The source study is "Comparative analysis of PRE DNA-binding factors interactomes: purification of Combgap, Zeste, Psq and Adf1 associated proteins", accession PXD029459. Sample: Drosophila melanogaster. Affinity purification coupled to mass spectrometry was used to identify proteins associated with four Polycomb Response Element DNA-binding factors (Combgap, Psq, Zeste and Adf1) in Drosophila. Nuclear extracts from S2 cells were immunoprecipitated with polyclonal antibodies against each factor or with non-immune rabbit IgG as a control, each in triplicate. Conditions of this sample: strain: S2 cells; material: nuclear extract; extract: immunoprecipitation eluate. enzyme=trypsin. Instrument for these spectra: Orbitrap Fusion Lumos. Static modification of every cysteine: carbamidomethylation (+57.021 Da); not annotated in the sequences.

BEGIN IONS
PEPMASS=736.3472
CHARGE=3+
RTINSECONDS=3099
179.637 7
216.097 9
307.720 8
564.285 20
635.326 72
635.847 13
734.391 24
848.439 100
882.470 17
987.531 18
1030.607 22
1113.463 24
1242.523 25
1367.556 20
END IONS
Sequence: EFTAGHQSDWTVNVANQFR
Match confidence: 60%
Also possible: none close
Neutral mass: 2206.020 Da
Labelled peaks:
y4: 564.285
y5: 635.326
y6: 734.391
y7: 848.439
b11-H2O: 1242.523
internal-QS: 216.097